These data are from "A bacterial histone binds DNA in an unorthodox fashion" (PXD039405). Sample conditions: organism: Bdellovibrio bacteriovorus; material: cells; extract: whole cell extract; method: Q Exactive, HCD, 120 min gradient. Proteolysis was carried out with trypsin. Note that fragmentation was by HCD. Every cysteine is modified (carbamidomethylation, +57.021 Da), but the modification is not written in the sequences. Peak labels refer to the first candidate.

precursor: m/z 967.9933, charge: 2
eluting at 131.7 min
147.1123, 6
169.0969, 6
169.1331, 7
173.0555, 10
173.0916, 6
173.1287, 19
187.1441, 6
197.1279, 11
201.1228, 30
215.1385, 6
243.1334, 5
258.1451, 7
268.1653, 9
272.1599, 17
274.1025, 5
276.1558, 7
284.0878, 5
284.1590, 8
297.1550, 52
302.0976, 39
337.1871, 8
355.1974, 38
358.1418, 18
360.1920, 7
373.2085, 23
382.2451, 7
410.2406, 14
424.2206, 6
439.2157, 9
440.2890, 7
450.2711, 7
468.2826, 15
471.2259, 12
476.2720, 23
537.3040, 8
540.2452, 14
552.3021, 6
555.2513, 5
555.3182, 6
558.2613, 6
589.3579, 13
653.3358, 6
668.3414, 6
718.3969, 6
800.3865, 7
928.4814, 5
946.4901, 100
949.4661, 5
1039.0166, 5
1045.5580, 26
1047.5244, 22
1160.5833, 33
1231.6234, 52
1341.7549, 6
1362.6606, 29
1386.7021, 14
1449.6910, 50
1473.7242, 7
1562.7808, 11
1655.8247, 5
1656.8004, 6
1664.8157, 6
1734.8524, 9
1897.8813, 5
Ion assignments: 946.4901 y8 | 1231.6234 y11 | 1449.6910 y13 | 355.1974 b4-H2O | 1160.5833 y10 | 201.1228 b2 | 1362.6606 y12 | 1045.5580 y9 | 476.2720 y4 | 373.2085 b4 | 173.1287 a2 | 358.1418 PME internal | 272.1599 b3 | 468.2826 b5-H2O | 589.3579 y5 | 471.2259 PMEL internal | 1562.7808 y14 | 197.1279 VP internal | 1734.8524 y16 | 258.1451 y2-H2O | 276.1558 y2 | 169.1331 VP-CO internal | 215.1385 TL internal | 558.2613 PMELS internal | 173.0916 AT internal | 718.3969 y6 | 187.1441 TL-CO internal | 147.1123 y1 | 555.3182 b6-H2O | 243.1334 EL internal | 928.4814 y8-H2O
Candidate: SLATLSMADVPMELSLEK
P(correct): 0.99
Alternative assignments: none
Mods: none
Molecular formula: C83H143N19O29S2
Precursor mass error: -1.0 ppm
Explained intensity: 65%
Bond coverage: 14 of 17
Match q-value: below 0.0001
Protein's organism: Bdellovibrio bacteriovorus
Residues whose order the peaks leave open: S1-L2, P11-M12, S15-L16